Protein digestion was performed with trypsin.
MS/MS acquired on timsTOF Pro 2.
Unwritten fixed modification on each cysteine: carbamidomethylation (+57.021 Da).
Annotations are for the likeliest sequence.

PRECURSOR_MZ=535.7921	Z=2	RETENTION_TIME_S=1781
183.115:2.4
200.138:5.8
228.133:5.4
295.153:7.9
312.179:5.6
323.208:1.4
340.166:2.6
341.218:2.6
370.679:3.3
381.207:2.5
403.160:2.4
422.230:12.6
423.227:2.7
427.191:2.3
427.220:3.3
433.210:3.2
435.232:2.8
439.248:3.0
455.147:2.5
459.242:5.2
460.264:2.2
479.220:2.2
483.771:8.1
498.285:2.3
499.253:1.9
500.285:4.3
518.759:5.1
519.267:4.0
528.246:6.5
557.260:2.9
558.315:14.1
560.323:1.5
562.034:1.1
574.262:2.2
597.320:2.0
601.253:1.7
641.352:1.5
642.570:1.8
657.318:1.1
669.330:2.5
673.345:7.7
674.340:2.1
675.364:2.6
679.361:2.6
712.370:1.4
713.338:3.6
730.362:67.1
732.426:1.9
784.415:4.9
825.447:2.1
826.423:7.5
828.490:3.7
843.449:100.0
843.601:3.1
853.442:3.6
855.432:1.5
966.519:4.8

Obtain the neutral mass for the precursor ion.
1069.570 Da = 2 × (m/z − 1.00728).

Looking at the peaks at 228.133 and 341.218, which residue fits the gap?
For a gap of 113.085, the match is leucine or isoleucine (L/I), with residue mass 113.084.

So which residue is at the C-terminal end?
R = arginine.

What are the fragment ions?
* 843.449 = y7+
* 730.362 = y6+
* 558.315 = y4+
* 422.230 = y7++
* 295.153 = y2-NH3+
* 673.345 = y5+
* 826.423 = y7-NH3+
* 200.138 = a2+
* 312.179 = y2+
* 228.133 = b2+
* 459.242 = y3+
* 713.338 = y6-NH3+
* 341.218 = b3+
* 381.207 = b4-NH3+
* 825.447 = y7-H2O+
* 323.208 = b3-H2O+

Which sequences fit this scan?
NILGDVFHR, 0.99

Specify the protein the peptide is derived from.
Alpha-galactosidase (melA, P06720), residues 20 to 28.

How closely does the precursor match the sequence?
Compared with the calculated m/z (535.7907), the error amounts to +2.6 ppm.